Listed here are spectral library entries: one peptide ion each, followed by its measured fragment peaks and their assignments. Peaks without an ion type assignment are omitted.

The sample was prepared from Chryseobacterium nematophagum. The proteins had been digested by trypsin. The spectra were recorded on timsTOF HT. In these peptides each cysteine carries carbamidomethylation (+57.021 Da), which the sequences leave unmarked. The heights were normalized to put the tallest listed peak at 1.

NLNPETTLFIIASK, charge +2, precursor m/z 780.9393
- 325.152: 0.038 [b3-NH3]
- 342.177: 0.107 [b3]
- 418.265: 0.049 [y4]
- 531.348: 0.053 [y5]
- 658.365: 0.043 [y12-H2O 2+]
- 678.420: 0.089 [y6]
- 689.350: 0.067 [internal-PETTLF]
- 772.425: 0.085 [prec-NH3 2+]
- 791.505: 0.105 [y7]
- 892.553: 0.094 [y8]
- 993.601: 0.157 [y9]
- 1122.637: 0.040 [y10]
- 1201.687: 0.088 [y11-H2O]
- 1219.697: 1.000 [y11]
- 1316.722: 0.069 [y12-NH3]
- 1333.741: 0.354 [y12]
Confidence: 99%